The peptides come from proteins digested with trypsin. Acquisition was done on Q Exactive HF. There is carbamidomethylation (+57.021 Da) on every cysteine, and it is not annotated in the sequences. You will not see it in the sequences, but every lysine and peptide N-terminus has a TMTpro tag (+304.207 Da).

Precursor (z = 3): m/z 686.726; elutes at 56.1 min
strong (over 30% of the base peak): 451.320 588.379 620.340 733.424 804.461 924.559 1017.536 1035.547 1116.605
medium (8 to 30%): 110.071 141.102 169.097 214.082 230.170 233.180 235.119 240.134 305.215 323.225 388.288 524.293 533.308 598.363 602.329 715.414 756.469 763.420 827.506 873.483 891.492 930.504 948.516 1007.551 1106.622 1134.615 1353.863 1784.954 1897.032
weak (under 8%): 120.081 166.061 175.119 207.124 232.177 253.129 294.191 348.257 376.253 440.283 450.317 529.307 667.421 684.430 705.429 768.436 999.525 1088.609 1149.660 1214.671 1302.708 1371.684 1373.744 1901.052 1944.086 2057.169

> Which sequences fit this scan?
PMSLASGSVPAAPHK - secure

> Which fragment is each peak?
y1 = 451.32 | y2 = 588.38 | y4 = 756.47 | y5 = 827.51 | y6 = 924.56 | b2 = 533.31 | b3 = 620.34 | b4 = 733.42 | b5 = 804.46 | b6 = 891.49 | b7 = 948.52 | b8 = 1035.55 | b9 = 1134.62 | b11 = 1302.71 | b12 = 1373.74 | y3-H2O = 667.42 | b3-H2O = 602.33 | b4-H2O = 715.41 | b6-H2O = 873.48 | b7-H2O = 930.50 | b8-H2O = 1017.54 | b9-H2O = 1116.61 | a4 = 705.43 | a8 = 1007.55 | a9 = 1106.62 | internal PA-CO = 141.10 | internal PA = 169.10 | internal PH-CO = 207.12 | internal PH = 235.12 | internal PAA = 240.13 | imm(H) = 110.07 | cleaved tag = 305.22